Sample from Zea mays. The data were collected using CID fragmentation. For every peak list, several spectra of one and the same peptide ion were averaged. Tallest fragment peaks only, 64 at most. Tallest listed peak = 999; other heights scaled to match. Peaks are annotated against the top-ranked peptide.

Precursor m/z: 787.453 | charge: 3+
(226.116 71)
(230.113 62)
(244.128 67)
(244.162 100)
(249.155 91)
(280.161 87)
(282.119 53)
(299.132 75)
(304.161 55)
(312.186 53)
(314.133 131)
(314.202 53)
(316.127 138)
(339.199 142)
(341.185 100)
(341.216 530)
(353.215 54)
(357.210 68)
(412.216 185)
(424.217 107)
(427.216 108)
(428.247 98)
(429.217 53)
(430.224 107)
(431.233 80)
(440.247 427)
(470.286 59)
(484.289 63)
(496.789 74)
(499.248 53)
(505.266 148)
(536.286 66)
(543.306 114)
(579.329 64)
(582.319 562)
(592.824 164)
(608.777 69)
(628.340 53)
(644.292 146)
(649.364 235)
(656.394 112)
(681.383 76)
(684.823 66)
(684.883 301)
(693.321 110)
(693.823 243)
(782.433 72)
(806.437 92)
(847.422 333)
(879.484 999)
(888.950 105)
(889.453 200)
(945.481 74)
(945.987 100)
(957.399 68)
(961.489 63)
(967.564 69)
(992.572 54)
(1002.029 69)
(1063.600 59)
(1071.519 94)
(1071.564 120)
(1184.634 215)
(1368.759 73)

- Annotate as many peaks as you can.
  244.162: y2 | 341.216: y3 | 428.247: y4 | 582.319: y6 | 681.383: y7 | 782.433: y8 | 879.484: y9 | 440.247: y9 2+ | 992.572: y10 | 496.789: y10 2+ | 1063.600: y11 | 430.224: b5 | 543.306: b6 | 656.394: b7 | 1071.564: b11 | 536.286: b11 2+ | 1184.634: b12 | 592.824: b12 2+ | 649.364: b13 2+ | 1368.759: b14 | 684.883: b14 2+ | 431.233: y9-H2O 2+ | 341.185: b4-H2O | 412.216: b5-H2O | 499.248: b10-NH3 2+ | 1002.029: b21-NH3 2+ | 244.128: int. KD | 312.186: int. IPT | 357.210: int. IKD | 470.286: int. LIKD

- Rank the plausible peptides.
  SALSALIKDDGILAIPTVPGSPPK - very strong, 99%